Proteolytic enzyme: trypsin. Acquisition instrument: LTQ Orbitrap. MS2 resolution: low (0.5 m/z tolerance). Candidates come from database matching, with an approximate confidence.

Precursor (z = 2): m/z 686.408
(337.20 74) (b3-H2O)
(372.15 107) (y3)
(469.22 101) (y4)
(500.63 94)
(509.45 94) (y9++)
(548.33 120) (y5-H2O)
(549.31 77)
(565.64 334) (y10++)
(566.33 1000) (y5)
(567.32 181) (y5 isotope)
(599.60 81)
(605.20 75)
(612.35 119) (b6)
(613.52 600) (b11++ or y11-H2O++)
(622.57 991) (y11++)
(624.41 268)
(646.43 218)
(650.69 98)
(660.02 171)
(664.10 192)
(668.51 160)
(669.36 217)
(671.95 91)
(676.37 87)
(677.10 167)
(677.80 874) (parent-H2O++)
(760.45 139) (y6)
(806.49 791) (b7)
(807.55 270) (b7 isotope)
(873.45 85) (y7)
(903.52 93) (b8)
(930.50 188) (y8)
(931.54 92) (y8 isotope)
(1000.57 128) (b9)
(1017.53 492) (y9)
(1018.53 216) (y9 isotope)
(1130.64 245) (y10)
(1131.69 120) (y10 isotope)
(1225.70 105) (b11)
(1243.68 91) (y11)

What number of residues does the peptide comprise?
Length: 12 residues.

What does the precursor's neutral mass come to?
A neutral mass of 1370.801 Da follows from (m/z − 1.00728) × 2.

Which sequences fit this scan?
KLISGIH[+57.0215]PPPQK (90%)

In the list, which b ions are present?
b6, b7, b8, b9 and b11.

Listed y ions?
y3, y4, y5, y6, y7, y8, y9, y10 and y11.